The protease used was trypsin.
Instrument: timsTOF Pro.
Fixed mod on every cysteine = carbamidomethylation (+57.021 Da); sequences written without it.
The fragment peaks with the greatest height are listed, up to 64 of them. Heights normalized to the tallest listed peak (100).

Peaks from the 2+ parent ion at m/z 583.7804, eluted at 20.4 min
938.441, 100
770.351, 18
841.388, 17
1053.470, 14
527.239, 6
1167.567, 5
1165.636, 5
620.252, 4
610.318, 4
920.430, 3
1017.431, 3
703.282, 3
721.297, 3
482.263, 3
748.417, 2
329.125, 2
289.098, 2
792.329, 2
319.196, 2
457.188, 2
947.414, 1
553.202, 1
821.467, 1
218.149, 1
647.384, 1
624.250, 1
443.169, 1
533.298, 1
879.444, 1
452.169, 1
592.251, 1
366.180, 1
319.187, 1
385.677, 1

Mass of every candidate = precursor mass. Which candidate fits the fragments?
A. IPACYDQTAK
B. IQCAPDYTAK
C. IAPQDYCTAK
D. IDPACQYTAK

IDPACQYTAK, choice D. b and y ions matched in the spectrum: 4 for A, 5 for B, 4 for C and 10 for D.

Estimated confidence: very high, 99%
Explained peaks:
218.149: y2
289.098: internal-CQ
319.196: y3
385.677: y6++
457.188: internal-PACQ
482.263: y4
527.239: y9++
610.318: y5
620.252: internal-PACQY
721.297: internal-PACQYT
770.351: y6
841.388: y7
920.430: y8-H2O
938.441: y8
1053.470: y9